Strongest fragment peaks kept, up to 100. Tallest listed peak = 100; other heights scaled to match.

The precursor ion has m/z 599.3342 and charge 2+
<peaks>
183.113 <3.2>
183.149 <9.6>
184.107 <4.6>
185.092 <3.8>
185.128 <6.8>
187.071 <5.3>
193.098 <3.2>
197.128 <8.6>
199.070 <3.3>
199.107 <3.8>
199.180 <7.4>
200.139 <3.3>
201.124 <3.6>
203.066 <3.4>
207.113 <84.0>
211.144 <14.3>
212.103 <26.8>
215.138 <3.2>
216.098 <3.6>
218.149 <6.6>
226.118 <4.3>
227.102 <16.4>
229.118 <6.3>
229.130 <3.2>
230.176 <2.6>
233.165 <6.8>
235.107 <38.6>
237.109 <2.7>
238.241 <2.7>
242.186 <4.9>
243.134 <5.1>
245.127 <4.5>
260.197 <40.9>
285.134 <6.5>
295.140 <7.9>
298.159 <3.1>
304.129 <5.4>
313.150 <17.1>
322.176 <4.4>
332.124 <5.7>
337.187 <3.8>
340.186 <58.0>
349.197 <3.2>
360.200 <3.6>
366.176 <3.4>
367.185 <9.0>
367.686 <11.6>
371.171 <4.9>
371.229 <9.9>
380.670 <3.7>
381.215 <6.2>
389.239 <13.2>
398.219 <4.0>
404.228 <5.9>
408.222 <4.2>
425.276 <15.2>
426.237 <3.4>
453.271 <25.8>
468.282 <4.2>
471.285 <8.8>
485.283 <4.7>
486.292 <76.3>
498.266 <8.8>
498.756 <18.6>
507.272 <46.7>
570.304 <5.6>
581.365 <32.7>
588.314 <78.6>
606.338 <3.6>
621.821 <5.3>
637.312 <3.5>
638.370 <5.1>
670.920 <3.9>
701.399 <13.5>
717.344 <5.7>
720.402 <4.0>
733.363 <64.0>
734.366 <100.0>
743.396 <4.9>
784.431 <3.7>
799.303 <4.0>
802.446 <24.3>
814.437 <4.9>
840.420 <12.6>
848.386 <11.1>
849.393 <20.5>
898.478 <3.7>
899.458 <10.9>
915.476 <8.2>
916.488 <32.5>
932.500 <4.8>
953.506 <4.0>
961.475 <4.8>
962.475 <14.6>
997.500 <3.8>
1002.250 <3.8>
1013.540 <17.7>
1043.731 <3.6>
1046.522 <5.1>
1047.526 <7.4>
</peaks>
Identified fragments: 218.149 = y2 +AK, 404.228 = y3 +W, 588.314 = y5 +PS, 701.399 = y6 +L, 802.446 = y7 +T, 916.488 = y8 +N, 1013.540 = y9 +P, 507.272 = y9(2+), 185.128 = b2 +LA, 200.139 = y2-18, 201.124 = y2-17, 570.304 = y5-18, 784.431 = y7-18, 898.478 = y8-18, 899.458 = y8-17, 498.266 = y9-18(2+), 498.756 = y9-17(2+), 295.140 = internal PNT-18, 313.150 = internal PNT, 371.171 = internal PSW, 426.237 = internal PNTL
Assignment: LAPNTLPSWAK, 99%
PTMs: none; Precursor mass error: -1.3 ppm; Intensity explained: 25%; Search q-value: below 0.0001; From protein: Branched-chain-amino-acid aminotransferase (ilvE, Q8KC21); Protein positions: 147-157; Protein's organism: Chlorobaculum tepidum; Precursor neutral mass: 1196.654 Da
Probable co-eluting peptide: EGYSDPVMTAHVFNAR, 3+, precursor 598.61. Ions: 187.071 = b2, 360.200 = y3, 606.338 = y5, 743.396 = y6, 814.437 = y7, 915.476 = y8, 1046.522 = y9

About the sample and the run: Species: Chlorobaculum tepidum TLS. Experimental condition: material: whole cell lysate; time: 40 hours post incubation. Digestion: trypsin. Ion dissociation was performed by HCD.